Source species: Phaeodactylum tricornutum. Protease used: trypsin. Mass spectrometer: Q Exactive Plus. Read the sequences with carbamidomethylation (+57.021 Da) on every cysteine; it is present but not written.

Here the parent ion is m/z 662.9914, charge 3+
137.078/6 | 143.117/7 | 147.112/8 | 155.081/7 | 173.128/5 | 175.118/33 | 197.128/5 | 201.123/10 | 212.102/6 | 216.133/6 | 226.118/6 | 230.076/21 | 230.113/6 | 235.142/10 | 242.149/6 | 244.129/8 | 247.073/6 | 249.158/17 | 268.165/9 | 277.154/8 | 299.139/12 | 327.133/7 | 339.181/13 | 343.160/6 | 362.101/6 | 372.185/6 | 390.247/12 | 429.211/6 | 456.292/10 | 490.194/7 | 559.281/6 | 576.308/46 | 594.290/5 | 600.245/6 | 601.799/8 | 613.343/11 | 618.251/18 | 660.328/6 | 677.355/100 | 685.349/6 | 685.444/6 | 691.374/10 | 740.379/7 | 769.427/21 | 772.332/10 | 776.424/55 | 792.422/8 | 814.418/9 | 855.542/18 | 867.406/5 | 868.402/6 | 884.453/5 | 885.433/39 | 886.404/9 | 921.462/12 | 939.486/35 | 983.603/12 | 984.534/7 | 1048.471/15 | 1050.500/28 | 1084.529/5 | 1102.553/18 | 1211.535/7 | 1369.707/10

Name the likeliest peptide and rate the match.
MDDKQPGIYYVTGESKR
Estimated confidence: 99%

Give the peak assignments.
155.08 = internal PG, 173.13 = internal VT-CO, 175.12 = y1, 201.12 = internal VT, 216.13 = internal SK, 226.12 = internal QP, 244.13 = internal DK, 247.07 = b2, 249.16 = internal IY-CO, 268.17 = internal PGI, 277.15 = internal IY, 299.14 = internal YY-CO, 327.13 = internal YY, 339.18 = y6++, 362.10 = b3, 372.19 = internal DKQ, 390.25 = y3, 490.19 = b4, 559.28 = y5-NH3, 576.31 = y5, 594.29 = internal PGIYY, 600.25 = b5-H2O, 618.25 = b5, 660.33 = y6-NH3, 677.36 = y6, 740.38 = y13-H2O++, 772.33 = b7, 776.42 = y7, 867.41 = b8-H2O, 939.49 = y8, 1048.47 = b9, 1084.53 = y9-H2O, 1102.55 = y9, 1211.54 = b10, 1369.71 = y12

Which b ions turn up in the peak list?
b2, b3, b4, b5, b7, b9 and b10.

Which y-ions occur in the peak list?
y1, y3, y5, y6, y7, y8, y9 and y12.

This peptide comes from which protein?
Heat shock protein 90 (Q5DK78), residues 438 to 454.

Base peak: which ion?
The peak at m/z 677.355 comes from y6, that is, the last 6 residues (TGESKR), charge 1+.